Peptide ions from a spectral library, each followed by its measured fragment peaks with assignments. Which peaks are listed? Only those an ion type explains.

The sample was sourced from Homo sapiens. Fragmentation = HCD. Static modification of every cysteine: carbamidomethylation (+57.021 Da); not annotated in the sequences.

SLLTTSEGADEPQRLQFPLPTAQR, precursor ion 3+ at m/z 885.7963
120.081 10 "imm F" / 173.129 100 "a2" / 175.119 18 "y1" / 187.145 6 "int LT-CO" / 197.129 9 "int LT-H2O" /
201.124 75 "b2" / 215.139 22 "int LT" / 314.208 22 "b3" / 397.244 10 "b4-H2O" / 415.255 9 "b4" /
480.284 7 "int PLPTA" / 498.294 8 "b5-H2O" / 555.289 15 "y5-NH3" / 572.316 30 "y5" / 776.442 29 "y13++" /
776.943 41 "y13++ iso1" / 782.453 39 "y7" / 840.963 40 "y14++" / 841.464 71 "y14++ iso1" / 898.477 12 "y15++" /
898.979 21 "y15++ iso1" / 929.519 27 "y8" / 933.998 10 "y16++" / 934.499 15 "y16++ iso1" / 1027.030 11 "y18++" /
1057.585 6 "y9" / 1070.545 16 "y19++" / 1121.067 19 "y20++" / 1163.088 7 "y21-NH3++" / 1170.672 6 "y10" /
1171.584 18 "y21++"
P(correct): 0.99

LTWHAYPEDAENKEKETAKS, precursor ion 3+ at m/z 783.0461
110.072 46 "imm H" / 136.076 43 "imm Y" / 159.092 89 "imm W" / 187.144 22 "a2" / 200.140 19 "int AK" /
209.105 18 "int HA" / 215.139 22 "b2" / 234.145 52 "y2" / 324.145 36 "int WH" / 342.132 16 "int PED" /
372.165 19 "int HAY" / 383.207 29 "b3-H2O" / 395.181 18 "int WHA" / 406.229 15 "y4" / 510.283 43 "a4" /
517.775 20 "y9++" / 538.278 52 "b4" / 609.314 70 "b5" / 617.819 44 "y11++" / 649.644 42 "y17+++" /
649.977 63 "y17+++ iso1" / 666.330 18 "y12-H2O++" / 666.821 16 "y12-NH3++" / 675.333 17 "y12++" / 711.669 66 "y18+++" /
745.355 34 "y19+++" / 754.360 23 "b6-H2O" / 772.377 79 "b6" / 777.041 59 "precursor-H2O+++" / 777.376 95 "precursor-NH3+++" /
788.379 100 "y14++" / 792.409 29 "y7" / 869.909 75 "y15++" / 905.430 97 "y16++" / 973.958 70 "y17++" /
1034.540 15 "y9" / 1057.503 42 "b18++" / 1066.992 19 "y18++" / 1067.500 28 "y18++ iso1" / 1113.497 29 "b9"
P(correct): 0.99